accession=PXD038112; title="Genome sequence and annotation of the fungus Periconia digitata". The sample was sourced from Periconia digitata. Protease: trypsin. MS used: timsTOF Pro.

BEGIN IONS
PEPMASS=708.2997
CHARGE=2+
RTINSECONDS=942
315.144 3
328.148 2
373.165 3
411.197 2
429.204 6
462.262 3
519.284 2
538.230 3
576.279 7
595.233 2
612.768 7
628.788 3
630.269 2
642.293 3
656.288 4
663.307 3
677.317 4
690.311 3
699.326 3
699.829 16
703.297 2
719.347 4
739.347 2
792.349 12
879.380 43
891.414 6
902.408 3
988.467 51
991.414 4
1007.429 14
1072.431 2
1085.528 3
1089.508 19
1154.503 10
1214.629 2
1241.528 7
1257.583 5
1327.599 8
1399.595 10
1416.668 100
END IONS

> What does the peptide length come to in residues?
Peptide length = 13 residues.

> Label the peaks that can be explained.
mz,ion
576.279,y5
663.307,y6 +S
792.349,y7 +E
879.380,y8 +S
1007.429,y9 +Q
1154.503,y10 +F
1241.528,y11 +S
612.768,y11-NH3(2+)

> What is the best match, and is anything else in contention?
SSSFQSESYVHAS - 99%